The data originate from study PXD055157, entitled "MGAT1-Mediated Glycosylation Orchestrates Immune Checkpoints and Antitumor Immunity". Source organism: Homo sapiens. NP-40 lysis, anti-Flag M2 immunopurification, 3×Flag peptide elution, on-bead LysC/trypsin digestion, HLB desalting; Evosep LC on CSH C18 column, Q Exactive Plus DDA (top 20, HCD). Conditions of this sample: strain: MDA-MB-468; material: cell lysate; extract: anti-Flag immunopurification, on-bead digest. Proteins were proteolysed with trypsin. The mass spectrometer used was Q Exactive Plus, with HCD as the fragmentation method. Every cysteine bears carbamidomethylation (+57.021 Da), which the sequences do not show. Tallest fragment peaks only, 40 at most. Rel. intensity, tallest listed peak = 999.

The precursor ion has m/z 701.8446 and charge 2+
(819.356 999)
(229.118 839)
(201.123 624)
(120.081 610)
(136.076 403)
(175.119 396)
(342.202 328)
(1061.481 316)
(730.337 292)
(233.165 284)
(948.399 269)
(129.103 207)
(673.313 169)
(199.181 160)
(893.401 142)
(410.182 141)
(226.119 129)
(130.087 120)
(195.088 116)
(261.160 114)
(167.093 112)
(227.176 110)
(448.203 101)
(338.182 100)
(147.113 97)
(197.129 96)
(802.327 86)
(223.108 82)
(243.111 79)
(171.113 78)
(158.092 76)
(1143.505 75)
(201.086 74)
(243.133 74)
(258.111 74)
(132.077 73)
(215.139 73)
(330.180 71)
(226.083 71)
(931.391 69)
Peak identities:
m/z 136.076: imm Y
m/z 158.092: y1-NH3
m/z 175.119: y1
m/z 199.181: internal LL-CO
m/z 201.123: a2
m/z 215.139: internal LE-CO
m/z 227.176: internal LL
m/z 229.118: b2
m/z 243.133: internal LE
m/z 338.182: y2
m/z 342.202: b3
m/z 410.182: y6++
m/z 802.327: y6-NH3
m/z 819.356: y6
m/z 948.399: y7
m/z 1061.481: y8
Sequences that fit:
1. DLLLEPCSHYR (near certain)
Theoretical neutral mass: 1401.6711 Da
Mass error: +2.5 ppm
Share of listed intensity explained: 60%
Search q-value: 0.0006
Source protein: Myosin-14 (MYH14, Q7Z406)
Position in protein: 318-328
Species: Homo sapiens
Neutral mass: 1401.675 Da